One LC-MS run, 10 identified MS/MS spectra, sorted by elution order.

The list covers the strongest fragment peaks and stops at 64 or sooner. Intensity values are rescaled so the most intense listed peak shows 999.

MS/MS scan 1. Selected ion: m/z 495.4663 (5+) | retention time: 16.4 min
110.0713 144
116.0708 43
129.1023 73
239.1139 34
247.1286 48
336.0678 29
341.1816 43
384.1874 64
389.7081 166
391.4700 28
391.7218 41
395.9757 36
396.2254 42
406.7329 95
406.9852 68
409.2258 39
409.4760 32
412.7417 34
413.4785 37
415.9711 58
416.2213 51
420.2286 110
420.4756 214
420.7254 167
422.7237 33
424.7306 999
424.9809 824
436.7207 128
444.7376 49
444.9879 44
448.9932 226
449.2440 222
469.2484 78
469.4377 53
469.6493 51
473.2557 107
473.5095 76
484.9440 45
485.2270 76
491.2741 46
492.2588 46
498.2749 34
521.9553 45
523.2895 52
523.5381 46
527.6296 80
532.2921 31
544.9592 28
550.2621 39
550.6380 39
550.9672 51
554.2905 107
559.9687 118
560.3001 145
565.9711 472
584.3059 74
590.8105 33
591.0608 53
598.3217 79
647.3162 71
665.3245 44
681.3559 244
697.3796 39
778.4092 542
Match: GRSRSAQEPARKKQDPPVTHDL 0.90
Cleavages seen: 8 of 21
Protein's organism: Homo sapiens
Fragment matches:
y_7: 778.4092
b_15(3+): 565.9711
y_6: 681.3559
y_7(2+): 389.7081
immonium H: 110.0713
b_8(2+): 436.7207
b_14(3+): 527.6296
b_16(3+): 598.3217
y_5: 584.3059
int PPVTHD: 647.3162
y_3: 384.1874
y_2: 247.1286
b_13(3+): 484.9440
y_6(2+): 341.1816
int PVTHD: 550.2621
b_19(3+): 697.3796

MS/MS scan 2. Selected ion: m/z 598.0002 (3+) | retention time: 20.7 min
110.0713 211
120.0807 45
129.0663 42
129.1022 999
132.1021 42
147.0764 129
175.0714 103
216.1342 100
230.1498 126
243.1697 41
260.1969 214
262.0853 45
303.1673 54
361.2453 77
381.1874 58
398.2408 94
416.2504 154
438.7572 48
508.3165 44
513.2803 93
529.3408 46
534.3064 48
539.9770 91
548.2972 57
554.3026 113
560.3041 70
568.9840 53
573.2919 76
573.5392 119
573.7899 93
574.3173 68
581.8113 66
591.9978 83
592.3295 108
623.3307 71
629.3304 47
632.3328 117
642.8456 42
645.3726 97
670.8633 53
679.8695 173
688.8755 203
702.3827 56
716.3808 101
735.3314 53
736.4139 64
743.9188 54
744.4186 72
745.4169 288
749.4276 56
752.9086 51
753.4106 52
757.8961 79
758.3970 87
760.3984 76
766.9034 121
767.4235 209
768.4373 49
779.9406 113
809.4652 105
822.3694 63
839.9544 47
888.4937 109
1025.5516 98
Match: SSKLLTHHKDHFTKL 0.99
Cleavages seen: 13 of 14
Protein's organism: Homo sapiens
Fragment matches:
y_12(2+): 745.4169
y_2: 260.1969
immonium H: 110.0713
y_11(2+): 688.8755
y_11-H2O(2+): 679.8695
b_4: 416.2504
a_2: 147.0764
int TK: 230.1498
b_13(2+): 766.9034
y_10(2+): 632.3328
y_7: 888.4937
prec-NH3(3+): 592.3295
y_13(2+): 809.4652
b_2: 175.0714
b_12(2+): 716.3808
int SK: 216.1342
y_8: 1025.5516
y_5: 645.3726
b_4-H2O: 398.2408
y_9-NH3(2+) isotope: 573.7899
y_8(2+): 513.2803
y_13(3+): 539.9770
b_13-NH3(2+): 758.3970
prec-H2O(3+): 591.9978
b_13-H2O(2+): 757.8961
y_3: 361.2453
y_6: 760.3984
y_9-NH3(2+): 573.2919
y_10-H2O(2+): 623.3307
b_10(2+): 574.3173
y_9(2+): 581.8113
y_12-H2O(2+): 736.4139
int HKD: 381.1874
b_7-H2O: 749.4276
b_3: 303.1673
immonium F: 120.0807
y_4: 508.3165
y_1: 132.1021
b_11(2+): 642.8456
y_2-NH3: 243.1697

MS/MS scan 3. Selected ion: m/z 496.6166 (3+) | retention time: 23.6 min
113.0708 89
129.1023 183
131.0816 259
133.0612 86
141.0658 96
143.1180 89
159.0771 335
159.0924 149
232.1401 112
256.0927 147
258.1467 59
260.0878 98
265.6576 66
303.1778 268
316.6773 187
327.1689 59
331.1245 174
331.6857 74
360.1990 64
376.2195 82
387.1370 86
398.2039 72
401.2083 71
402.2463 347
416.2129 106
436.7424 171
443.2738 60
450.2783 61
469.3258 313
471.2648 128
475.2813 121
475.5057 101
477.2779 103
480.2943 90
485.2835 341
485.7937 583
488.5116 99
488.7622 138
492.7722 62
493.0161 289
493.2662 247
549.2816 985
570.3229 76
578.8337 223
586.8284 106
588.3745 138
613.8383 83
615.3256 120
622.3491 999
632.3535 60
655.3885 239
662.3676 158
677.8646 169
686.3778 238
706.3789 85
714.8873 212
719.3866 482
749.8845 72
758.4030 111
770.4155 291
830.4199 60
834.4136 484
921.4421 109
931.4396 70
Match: AVRGKDCAVIVTQK 0.90
Cleavages seen: 5 of 13
Protein's organism: Homo sapiens
Fragment matches:
y_1-H2O: 129.1023
b_13-H2O(2+): 662.3676
y_5: 588.3745
y_9(2+): 488.7622
y_4: 475.2813
a_2: 143.1180
y_3: 376.2195
b_8(2+): 401.2083
y_2-NH3: 258.1467
Probable co-eluting peptide: ASDGIM[+15.9949]VARG (2+), giving b_2 159.0771, y_2 232.1401, y_3 303.1778, b_4 331.1245, y_4 402.2463, y_5 549.2816, y_7 719.3866, y_8 834.4136

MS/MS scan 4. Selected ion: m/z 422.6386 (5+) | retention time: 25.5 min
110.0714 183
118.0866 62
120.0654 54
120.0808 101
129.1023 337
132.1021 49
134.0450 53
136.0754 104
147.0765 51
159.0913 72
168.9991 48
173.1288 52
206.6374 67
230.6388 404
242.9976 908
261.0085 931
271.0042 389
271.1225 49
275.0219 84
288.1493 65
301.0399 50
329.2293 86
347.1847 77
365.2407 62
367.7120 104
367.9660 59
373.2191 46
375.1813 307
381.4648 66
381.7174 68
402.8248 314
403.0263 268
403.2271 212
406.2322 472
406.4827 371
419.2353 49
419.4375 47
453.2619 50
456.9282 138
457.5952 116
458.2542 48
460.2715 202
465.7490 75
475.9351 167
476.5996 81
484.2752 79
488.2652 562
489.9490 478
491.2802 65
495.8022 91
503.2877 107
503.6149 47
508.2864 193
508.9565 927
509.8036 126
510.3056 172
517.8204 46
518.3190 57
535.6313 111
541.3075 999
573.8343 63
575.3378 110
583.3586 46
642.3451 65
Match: MRSLPGPKRGVACTQPRRV 0.90
Cleavages seen: 8 of 18
Protein's organism: Homo sapiens
Fragment matches:
y_15(3+): 541.3075
y_14(3+): 508.9565
b_4: 488.2652
y_13(3+): 489.9490
b_3: 375.1813
a_4: 460.2715
y_12(3+): 457.5952
b_9-H2O(2+): 503.2877
a_3: 347.1847
y_8(2+): 465.7490
b_6: 642.3451
b_2: 288.1493
y_1: 118.0866
prec-NH3(5+): 419.2353
b_2-NH3: 271.1225
prec-NH3(5+) isotope: 419.4375

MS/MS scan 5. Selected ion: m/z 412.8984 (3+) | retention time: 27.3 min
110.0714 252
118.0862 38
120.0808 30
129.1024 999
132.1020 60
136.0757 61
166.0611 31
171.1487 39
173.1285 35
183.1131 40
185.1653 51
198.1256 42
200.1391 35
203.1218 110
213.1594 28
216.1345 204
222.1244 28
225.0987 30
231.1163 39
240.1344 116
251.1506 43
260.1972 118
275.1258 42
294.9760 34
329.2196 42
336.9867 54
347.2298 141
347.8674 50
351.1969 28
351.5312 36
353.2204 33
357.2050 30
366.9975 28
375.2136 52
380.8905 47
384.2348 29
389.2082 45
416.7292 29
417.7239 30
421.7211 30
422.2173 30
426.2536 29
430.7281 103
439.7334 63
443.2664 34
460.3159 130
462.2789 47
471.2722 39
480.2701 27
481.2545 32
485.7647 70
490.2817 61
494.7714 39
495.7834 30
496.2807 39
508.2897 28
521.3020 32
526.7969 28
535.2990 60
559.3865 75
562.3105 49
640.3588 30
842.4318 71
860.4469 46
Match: RVQAQGHTLQV 0.99
Cleavages seen: 6 of 10
Protein's organism: Homo sapiens
Fragment matches:
immonium H: 110.0714
b_8-H2O(2+): 430.7281
b_8(2+): 439.7334
b_8-H2O: 860.4469
b_7(2+): 389.2082
b_9(2+): 496.2807
y_1: 118.0862
b_6: 640.3588
b_2-NH3(2+): 120.0808
b_3: 384.2348

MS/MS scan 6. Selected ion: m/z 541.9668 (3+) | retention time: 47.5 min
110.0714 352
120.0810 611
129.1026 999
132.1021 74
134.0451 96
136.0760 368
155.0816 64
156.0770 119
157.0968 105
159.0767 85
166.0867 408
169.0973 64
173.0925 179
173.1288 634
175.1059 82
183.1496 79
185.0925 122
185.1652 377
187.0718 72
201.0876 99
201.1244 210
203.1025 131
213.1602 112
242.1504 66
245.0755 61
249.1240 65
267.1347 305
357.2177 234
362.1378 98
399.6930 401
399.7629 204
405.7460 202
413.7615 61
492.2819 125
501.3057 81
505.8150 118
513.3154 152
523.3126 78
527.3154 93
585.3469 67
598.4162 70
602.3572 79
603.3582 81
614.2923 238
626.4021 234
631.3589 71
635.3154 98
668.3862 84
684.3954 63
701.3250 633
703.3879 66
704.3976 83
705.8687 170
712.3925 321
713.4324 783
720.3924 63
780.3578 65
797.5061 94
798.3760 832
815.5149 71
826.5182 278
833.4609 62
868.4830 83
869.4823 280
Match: SILRKDIPSFERY 0.90
Cleavages seen: 5 of 12
Protein's organism: Homo sapiens
Fragment matches:
y_6: 798.3760
b_6: 713.4324
a_2: 173.1288
y_5: 701.3250
immonium F: 120.0810
y_6(2+): 399.6930
immonium Y: 136.0760
y_11(2+): 712.3925
b_7: 826.5182
y_4: 614.2923
b_6(2+): 357.2177
b_2: 201.1244
int LRKD: 513.3154
int PS: 185.0925
int PS-CO: 157.0968
y_11-H2O(2+): 703.3879
y_6-H2O: 780.3578
b_7(2+): 413.7615

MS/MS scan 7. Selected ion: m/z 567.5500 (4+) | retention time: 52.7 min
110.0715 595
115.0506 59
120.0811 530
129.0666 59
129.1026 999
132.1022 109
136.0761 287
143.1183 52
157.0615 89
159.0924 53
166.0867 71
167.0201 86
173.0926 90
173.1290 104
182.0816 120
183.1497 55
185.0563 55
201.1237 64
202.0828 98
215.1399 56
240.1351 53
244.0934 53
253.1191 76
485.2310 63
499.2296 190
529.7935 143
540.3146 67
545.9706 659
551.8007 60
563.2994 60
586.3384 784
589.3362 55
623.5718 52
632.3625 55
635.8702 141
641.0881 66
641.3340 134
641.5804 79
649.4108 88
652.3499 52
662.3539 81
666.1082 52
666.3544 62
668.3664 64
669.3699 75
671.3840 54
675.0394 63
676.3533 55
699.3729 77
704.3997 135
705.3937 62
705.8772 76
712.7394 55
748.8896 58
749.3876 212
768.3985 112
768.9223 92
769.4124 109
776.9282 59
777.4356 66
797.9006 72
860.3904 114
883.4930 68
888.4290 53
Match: KNM[+15.9949]QNVEHVPLSLDRAMRL 0.90
Cleavages seen: 6 of 18
Protein's organism: Homo sapiens
Fragment matches:
y_10(2+): 586.3384
y_14(3+): 545.9706
immonium H: 110.0715
b_8(2+): 499.2296
y_11(2+): 635.8702
y_12(2+): 704.3997
b_7: 860.3904
y_1: 132.1022
y_13(2+): 768.9223
prec-NH3(4+): 563.2994

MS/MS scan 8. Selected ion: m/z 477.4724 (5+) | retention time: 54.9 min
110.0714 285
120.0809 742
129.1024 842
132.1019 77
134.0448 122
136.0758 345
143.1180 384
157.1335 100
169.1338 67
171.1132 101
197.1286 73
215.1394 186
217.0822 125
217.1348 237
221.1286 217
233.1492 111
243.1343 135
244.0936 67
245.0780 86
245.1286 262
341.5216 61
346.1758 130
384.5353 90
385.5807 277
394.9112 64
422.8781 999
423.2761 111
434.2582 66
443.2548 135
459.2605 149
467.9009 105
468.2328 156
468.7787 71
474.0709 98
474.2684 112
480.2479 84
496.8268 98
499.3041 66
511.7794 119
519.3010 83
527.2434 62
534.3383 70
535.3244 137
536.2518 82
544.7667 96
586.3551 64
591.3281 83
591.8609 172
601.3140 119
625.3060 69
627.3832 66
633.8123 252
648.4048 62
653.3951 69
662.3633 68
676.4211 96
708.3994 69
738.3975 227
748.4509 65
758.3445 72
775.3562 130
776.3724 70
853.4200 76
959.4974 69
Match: GLKSGLKKQELLEALTKHFQD 0.90
Cleavages seen: 8 of 20
Protein's organism: Homo sapiens
Fragment matches:
immonium F: 120.0809
a_2: 143.1180
immonium H: 110.0714
b_11(2+): 591.8609
b_10(2+): 535.3244
b_5: 443.2548
y_1: 134.0448
y_10(2+): 601.3140
prec-NH3(5+) isotope: 474.2684
b_2: 171.1132
prec-NH3(5+): 474.0709
y_9(2+): 544.7667
y_2-NH3: 245.0780
y_8(2+): 480.2479
y_9-NH3(2+): 536.2518
y_6-NH3: 758.3445
y_8: 959.4974
y_2-H2O: 244.0936
b_14(3+): 499.3041
b_14(2+): 748.4509
b_11(3+): 394.9112
b_12(2+): 648.4048

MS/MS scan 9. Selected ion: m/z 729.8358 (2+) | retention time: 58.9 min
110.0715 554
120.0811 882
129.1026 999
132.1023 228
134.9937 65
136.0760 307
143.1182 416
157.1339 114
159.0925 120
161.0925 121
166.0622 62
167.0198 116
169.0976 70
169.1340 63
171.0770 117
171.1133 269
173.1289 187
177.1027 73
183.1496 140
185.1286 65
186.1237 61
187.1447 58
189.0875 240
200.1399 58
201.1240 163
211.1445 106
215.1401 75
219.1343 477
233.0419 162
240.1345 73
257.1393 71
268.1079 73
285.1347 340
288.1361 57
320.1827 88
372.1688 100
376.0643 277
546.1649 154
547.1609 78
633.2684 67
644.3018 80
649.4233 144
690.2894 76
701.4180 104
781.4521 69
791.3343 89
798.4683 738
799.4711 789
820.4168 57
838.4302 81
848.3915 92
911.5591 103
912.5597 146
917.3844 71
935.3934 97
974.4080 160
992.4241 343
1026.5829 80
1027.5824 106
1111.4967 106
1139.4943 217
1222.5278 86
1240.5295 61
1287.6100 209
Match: FHSFGGGTGSGFTSL 0.99
Cleavages seen: 10 of 14
Fragment matches:
immonium F: 120.0811
immonium H: 110.0715
y_2: 219.1343
b_11: 992.4241
b_2: 285.1347
y_1: 132.1023
b_12: 1139.4943
y_2-H2O: 201.1240
b_11-H2O: 974.4080
a_12: 1111.4967
b_3: 372.1688
b_10: 935.3934
b_8: 791.3343
y_3: 320.1827
b_13-H2O: 1222.5278
b_7: 690.2894
b_10-H2O: 917.3844
a_2: 257.1393
b_6: 633.2684
b_13: 1240.5295

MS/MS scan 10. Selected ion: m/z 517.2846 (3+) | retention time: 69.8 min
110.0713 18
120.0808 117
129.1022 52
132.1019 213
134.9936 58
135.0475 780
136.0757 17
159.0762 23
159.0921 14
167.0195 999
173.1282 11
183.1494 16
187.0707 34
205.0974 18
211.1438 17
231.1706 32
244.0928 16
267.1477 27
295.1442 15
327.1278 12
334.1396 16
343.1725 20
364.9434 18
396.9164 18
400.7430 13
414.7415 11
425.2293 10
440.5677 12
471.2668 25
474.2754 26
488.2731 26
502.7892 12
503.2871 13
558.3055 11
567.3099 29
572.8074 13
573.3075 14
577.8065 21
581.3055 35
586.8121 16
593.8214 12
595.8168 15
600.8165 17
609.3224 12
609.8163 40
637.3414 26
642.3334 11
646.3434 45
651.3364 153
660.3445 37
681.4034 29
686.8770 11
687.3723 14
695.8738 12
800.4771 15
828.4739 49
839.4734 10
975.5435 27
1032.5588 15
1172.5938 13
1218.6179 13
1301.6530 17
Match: DARKPLFFGEGTVL 0.99
Cleavages seen: 11 of 13
Protein's organism: Homo sapiens
Fragment matches:
y_1: 132.1019
b_12-H2O(2+): 651.3364
immonium F: 120.0808
b_7: 828.4739
b_11(2+): 609.8163
b_12(2+): 660.3445
b_10(2+): 581.3055
b_2: 187.0707
y_2: 231.1706
b_6: 681.4034
b_8: 975.5435
b_8(2+): 488.2731
b_4: 471.2668
a_2: 159.0762
b_3: 343.1725
b_12-H2O: 1301.6530
b_11-H2O(2+): 600.8165
int FGE: 334.1396
int GEG: 244.0928
y_11-NH3(2+): 595.8168
a_7: 800.4771
b_9: 1032.5588
b_11: 1218.6179
b_7(2+): 414.7415

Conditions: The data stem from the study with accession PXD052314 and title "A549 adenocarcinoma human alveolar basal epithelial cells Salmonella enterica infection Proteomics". Species in the dataset: Escherichia coli and Homo sapiens. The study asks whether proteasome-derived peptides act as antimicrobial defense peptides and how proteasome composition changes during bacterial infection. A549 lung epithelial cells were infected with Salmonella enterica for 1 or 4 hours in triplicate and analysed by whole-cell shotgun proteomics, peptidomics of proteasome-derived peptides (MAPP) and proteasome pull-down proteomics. Sample details: strain: A549; material: cells. Digestion protocol: none (no protease). Spectra were recorded on Orbitrap Exploris 480 using HCD fragmentation.